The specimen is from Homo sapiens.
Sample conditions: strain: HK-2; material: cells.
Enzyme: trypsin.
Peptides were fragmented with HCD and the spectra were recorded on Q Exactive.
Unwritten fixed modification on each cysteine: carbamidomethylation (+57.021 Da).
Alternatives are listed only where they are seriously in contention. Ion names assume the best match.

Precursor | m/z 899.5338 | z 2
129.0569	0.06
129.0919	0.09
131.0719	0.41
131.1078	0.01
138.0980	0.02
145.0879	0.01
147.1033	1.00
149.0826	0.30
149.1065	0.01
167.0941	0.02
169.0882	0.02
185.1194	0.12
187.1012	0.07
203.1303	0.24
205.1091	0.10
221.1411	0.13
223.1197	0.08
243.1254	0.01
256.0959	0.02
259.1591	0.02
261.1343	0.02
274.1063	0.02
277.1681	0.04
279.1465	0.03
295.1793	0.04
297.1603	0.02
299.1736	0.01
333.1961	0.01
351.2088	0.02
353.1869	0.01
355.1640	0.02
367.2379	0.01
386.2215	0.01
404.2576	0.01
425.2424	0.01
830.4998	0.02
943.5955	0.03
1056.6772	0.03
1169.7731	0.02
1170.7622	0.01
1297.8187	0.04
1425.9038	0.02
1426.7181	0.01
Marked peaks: [(256.0959, "b3-18"), (274.1063, "b3"), (355.1640, "b4-18"), (404.2576, "y4"), (830.4998, "y8"), (943.5955, "y9"), (1056.6772, "y10"), (1169.7731, "y11"), (1297.8187, "y13"), (1425.9038, "y14")]
Best hit: GESVQGALILAELLSAVK (probable, 90%)
Formula: C80H140N20O26
Calculated mass: 1797.0248 Da
Observed mass: 1797.053 Da
Order not fixed by the main ion series: G1-S3, G6-A7, A11-L14, S15-K18